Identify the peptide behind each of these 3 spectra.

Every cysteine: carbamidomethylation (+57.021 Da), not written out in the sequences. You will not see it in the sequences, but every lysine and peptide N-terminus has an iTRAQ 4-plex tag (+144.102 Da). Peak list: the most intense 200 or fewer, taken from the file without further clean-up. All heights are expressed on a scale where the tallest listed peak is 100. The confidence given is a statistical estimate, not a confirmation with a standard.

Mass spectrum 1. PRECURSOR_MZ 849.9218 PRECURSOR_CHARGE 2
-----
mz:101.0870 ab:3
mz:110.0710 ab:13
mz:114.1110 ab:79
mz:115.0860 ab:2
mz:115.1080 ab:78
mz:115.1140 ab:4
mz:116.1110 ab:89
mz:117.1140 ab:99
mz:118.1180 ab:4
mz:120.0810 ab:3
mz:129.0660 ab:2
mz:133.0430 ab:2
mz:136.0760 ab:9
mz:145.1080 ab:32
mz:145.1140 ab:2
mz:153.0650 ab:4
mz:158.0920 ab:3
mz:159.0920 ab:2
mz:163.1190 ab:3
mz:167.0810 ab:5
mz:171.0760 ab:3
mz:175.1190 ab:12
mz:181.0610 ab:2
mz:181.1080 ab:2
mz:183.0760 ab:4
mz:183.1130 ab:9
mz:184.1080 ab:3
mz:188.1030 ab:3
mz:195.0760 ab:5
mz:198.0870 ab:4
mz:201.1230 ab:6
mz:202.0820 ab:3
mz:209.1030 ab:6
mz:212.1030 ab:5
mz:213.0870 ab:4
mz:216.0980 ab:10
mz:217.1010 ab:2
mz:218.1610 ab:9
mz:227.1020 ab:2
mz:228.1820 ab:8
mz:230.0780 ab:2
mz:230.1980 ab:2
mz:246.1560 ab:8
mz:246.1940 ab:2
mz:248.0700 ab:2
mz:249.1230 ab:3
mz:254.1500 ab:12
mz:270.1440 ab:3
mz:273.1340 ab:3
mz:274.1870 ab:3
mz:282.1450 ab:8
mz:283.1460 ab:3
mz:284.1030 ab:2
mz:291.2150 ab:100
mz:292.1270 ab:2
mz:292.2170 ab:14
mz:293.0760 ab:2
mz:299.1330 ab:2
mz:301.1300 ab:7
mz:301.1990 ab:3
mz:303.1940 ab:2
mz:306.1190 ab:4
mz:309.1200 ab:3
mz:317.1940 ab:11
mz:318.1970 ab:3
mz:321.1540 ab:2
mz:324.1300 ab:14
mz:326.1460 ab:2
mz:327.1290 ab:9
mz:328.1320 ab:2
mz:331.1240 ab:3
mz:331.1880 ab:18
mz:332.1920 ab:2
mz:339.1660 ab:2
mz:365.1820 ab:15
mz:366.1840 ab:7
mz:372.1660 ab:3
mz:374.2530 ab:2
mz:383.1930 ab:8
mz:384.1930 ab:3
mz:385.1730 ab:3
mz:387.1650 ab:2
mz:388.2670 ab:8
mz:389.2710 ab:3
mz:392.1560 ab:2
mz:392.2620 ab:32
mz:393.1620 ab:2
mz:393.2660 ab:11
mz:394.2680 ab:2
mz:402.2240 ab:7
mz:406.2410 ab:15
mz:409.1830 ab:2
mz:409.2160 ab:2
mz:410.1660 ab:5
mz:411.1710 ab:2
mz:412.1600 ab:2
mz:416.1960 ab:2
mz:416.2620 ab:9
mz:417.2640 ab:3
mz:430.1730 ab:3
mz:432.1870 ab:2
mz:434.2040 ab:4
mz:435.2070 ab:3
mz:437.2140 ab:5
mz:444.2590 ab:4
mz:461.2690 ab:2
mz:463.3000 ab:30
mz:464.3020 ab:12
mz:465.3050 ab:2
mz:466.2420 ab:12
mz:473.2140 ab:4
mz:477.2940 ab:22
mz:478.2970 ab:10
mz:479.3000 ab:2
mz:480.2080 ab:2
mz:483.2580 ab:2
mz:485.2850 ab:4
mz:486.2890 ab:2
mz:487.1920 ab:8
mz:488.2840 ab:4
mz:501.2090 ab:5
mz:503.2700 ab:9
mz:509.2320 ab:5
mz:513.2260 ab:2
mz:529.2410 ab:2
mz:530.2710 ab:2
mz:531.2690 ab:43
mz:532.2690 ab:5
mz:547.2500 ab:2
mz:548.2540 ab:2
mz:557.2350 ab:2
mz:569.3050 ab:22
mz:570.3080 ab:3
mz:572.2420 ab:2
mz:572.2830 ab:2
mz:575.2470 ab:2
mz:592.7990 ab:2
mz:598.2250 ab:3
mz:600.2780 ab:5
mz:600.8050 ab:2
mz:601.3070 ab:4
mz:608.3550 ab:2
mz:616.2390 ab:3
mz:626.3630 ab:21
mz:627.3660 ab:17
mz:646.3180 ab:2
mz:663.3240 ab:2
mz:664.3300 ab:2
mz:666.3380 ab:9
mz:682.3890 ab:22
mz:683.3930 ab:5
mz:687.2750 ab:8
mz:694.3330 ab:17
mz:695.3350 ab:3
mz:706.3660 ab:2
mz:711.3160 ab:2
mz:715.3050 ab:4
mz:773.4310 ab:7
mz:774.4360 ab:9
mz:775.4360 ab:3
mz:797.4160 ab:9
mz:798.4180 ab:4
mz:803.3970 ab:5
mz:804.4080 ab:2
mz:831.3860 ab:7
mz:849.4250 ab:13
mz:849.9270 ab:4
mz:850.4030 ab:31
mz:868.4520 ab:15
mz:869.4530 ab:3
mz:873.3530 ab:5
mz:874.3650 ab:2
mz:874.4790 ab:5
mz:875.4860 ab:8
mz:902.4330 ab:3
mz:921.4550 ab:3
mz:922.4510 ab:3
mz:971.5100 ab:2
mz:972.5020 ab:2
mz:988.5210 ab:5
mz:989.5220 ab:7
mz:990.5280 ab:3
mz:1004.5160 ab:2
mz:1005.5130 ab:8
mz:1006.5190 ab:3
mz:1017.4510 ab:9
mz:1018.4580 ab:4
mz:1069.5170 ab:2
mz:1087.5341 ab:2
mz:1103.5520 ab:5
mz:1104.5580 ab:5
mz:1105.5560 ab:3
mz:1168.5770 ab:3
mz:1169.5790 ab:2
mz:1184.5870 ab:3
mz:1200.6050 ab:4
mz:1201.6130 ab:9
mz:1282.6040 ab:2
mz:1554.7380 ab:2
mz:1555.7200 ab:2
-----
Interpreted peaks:
* 291.2150 = y1 +K
* 406.2410 = y2 +D
* 569.3050 = y3 +Y
* 682.3890 = y4 +I
* 797.4160 = y5 +D
* 868.4520 = y6 +A
* 1005.5130 = y7 +H
* 1168.5770 = y8 +Y
* 331.1880 = b1 +W
* 402.2240 = b2 +A
* 531.2690 = b3 +E
* 694.3330 = b4 +Y
* 831.3860 = b5 +H
* 416.1960 = b5++
* 902.4330 = b6 +A
* 1017.4510 = b7 +D
* 509.2320 = b7++
* 274.1870 = y1-NH3
* 303.1940 = a1
* 503.2700 = a3
* 666.3380 = a4
* 803.3970 = a5
* 849.9270 = precursor++
* 324.1300 = internal HAD
* 372.1660 = internal YHA
* 412.1600 = internal EYH-H2O
* 430.1730 = internal EYH
* 437.2140 = internal HADI
* 487.1920 = internal YHAD
* 501.2090 = internal AEYH
* 110.0710 = imm(H)
* 136.0760 = imm(Y)
* 159.0920 = imm(W)
* 145.1080 = cleaved tag
* 114.1110 = reporter
* 115.1080 = reporter
* 115.1140 = reporter
* 116.1110 = reporter
* 117.1140 = reporter
* 118.1180 = reporter M+1
* 292.2170 = y1 M+1
* 332.1920 = b1 M+1
* 532.2690 = b3 M+1
* 570.3080 = y3 M+1
* 683.3930 = y4 M+1
* 695.3350 = b4 M+1
* 798.4180 = y5 M+1
* 869.4530 = y6 M+1
* 1006.5190 = y7 M+1
* 1018.4580 = b7 M+1
* 1169.5790 = y8 M+1
Candidate: WAEYHADIYDK
Confidence: 0.99
Molecular formula: C74[13C]6H111N17[15N]2O22
Bond coverage: 10 of 10
Source protein: 14 kDa phosphohistidine phosphatase (Phpt1, Q9DAK9)
Residues: 48-58

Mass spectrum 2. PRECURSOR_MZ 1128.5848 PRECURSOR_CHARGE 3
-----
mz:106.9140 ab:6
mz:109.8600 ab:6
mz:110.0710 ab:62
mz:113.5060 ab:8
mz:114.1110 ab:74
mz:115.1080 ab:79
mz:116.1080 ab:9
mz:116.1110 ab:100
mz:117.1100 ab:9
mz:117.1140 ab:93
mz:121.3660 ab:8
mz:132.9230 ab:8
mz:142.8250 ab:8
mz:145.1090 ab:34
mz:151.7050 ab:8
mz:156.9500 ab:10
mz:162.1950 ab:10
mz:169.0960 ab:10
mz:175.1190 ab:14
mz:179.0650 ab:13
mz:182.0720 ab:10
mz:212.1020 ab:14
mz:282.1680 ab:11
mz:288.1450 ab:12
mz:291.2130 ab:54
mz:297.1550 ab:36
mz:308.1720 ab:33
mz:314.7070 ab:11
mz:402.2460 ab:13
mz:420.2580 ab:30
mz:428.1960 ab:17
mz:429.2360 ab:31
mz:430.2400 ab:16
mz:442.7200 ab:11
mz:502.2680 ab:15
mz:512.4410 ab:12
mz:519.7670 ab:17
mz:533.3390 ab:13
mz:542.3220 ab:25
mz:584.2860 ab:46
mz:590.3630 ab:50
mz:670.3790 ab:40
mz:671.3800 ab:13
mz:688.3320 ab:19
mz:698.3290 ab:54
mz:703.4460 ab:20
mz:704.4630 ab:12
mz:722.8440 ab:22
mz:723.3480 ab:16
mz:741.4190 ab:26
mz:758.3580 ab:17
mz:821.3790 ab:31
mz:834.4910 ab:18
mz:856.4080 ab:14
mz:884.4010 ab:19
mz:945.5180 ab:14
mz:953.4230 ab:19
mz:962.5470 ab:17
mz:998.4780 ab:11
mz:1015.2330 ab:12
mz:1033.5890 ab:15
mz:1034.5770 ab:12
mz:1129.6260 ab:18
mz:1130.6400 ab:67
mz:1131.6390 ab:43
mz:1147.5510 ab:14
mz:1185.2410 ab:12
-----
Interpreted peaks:
* 291.2130 = y1 +K
* 420.2580 = y2 +E
* 533.3390 = y3 +L
* 590.3630 = y4 +G
* 703.4460 = y5 +L
* 834.4910 = y6 +M
* 962.5470 = y7 +Q
* 1033.5890 = y8 +A
* 1130.6400 = y9 +P
* 282.1680 = b1 +H
* 429.2360 = b2 +F
* 542.3220 = b3 +L
* 670.3790 = b4 +Q
* 741.4190 = b5 +A
* 402.2460 = y2-H2O
* 945.5180 = y7-NH3
* 722.8440 = b12-NH3++
* 758.3580 = b13-NH3++
* 169.0960 = internal PA
* 297.1550 = internal PAQ
* 428.1960 = internal PAQM
* 110.0710 = imm(H)
* 145.1090 = cleaved tag
* 114.1110 = reporter
* 115.1080 = reporter
* 116.1080 = reporter
* 116.1110 = reporter
* 117.1100 = reporter
* 117.1140 = reporter
* 430.2400 = b2 M+1
* 671.3800 = b4 M+1
* 723.3480 = b12-NH3++ M+1
* 1131.6390 = y9 M+1
Candidate: HFLQATGCSVESALEAASLHPAQMLGLEK
Confidence: 0.99
Molecular formula: C142[13C]6H239N39[15N]2O45S2
Bond coverage: 14 of 28
Source protein: N-acetylglucosamine-6-phosphate deacetylase (Amdhd2, Q8JZV7)
Residues: 341-369

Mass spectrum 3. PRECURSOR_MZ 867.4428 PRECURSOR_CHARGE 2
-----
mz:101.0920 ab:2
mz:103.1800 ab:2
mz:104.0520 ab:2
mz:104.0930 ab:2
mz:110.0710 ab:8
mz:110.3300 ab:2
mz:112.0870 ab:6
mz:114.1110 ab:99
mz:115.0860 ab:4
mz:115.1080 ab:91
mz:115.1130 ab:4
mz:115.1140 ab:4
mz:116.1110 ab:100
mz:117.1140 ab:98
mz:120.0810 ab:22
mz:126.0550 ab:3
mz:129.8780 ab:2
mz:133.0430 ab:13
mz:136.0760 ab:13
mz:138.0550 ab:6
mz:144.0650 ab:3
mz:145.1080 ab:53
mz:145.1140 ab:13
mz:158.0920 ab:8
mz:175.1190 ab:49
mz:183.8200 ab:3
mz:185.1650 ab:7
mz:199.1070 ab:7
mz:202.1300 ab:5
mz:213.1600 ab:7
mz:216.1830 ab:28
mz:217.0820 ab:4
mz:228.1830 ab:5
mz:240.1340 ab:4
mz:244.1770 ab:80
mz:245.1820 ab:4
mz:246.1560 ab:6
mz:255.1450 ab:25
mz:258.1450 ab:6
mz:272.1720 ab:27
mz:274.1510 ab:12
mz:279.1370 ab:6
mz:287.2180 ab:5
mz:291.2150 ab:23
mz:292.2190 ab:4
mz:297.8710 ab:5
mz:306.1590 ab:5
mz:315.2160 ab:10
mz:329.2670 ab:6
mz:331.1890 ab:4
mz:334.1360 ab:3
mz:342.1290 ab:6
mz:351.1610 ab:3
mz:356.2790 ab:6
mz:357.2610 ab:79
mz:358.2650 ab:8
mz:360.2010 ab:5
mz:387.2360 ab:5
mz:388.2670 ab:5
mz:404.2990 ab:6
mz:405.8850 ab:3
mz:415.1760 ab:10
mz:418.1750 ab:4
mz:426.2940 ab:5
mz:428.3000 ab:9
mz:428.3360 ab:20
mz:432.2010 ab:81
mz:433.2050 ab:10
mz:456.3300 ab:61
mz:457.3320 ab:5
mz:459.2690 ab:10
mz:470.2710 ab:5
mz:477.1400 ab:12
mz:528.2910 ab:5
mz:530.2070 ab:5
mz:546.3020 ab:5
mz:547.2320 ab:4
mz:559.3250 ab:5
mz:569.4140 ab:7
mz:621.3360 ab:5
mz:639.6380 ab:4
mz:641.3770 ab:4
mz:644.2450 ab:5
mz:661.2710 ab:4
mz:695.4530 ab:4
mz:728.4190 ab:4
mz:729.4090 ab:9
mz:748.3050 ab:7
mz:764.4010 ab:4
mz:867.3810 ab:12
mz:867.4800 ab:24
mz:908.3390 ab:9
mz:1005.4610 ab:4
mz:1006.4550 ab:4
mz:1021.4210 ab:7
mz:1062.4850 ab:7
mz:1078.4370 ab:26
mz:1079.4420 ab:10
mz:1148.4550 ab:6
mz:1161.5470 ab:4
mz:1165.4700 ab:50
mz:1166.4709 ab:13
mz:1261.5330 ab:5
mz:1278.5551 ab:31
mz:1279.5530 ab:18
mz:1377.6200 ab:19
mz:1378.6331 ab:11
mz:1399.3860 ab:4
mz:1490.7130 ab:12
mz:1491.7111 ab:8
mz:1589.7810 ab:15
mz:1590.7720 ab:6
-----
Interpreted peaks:
* 175.1190 = y1 +R
* 272.1720 = y2 +P
* 432.2010 = y3 +C
* 547.2320 = y4 +D
* 661.2710 = y5 +N
* 748.3050 = y6 +S
* 908.3390 = y7 +C
* 1021.4210 = y8 +L
* 1078.4370 = y9 +G
* 1165.4700 = y10 +S
* 1278.5551 = y11 +L
* 1377.6200 = y12 +V
* 1490.7130 = y13 +I
* 244.1770 = b1 +V
* 357.2610 = b2 +I
* 456.3300 = b3 +V
* 569.4140 = b4 +L
* 158.0920 = y1-NH3
* 255.1450 = y2-NH3
* 415.1760 = y3-NH3
* 530.2070 = y4-NH3
* 644.2450 = y5-NH3
* 1148.4550 = y10-NH3
* 1261.5330 = y11-NH3
* 695.4530 = b6-H2O
* 216.1830 = a1
* 329.2670 = a2
* 428.3360 = a3
* 185.1650 = internal IV-CO
* 213.1600 = internal IV
* 240.1340 = internal LSG-H2O
* 258.1450 = internal LSG
* 418.1750 = internal SGLC
* 477.1400 = internal CSND
* 112.0870 = imm(R-NH3)
* 133.0430 = imm(C(cam))
* 145.1080 = cleaved tag
* 114.1110 = reporter
* 115.1080 = reporter
* 115.1130 = reporter
* 115.1140 = reporter
* 116.1110 = reporter
* 117.1140 = reporter
* 245.1820 = b1 M+1
* 358.2650 = b2 M+1
* 433.2050 = y3 M+1
* 457.3320 = b3 M+1
* 1079.4420 = y9 M+1
* 1166.4709 = y10 M+1
* 1279.5530 = y11 M+1
* 1378.6331 = y12 M+1
* 1491.7111 = y13 M+1
Candidate: VIVLSGLCSNDCPR
Confidence: 0.99
Molecular formula: C69[13C]3H124N21[15N]O23S2
Bond coverage: 13 of 13
Source protein: T-cell immunomodulatory protein (Itfg1, Q99KW9)
Residues: 440-453

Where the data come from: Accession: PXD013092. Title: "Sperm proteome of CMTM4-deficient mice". The sample is from Mus musculus. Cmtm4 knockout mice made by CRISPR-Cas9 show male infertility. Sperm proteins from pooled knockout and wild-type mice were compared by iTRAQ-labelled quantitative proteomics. Sample details: material: sperm; itraq mix: Cmtm4 knockout and wild type. Proteins were cut into peptides with trypsin. The peptides were measured on Q Exactive.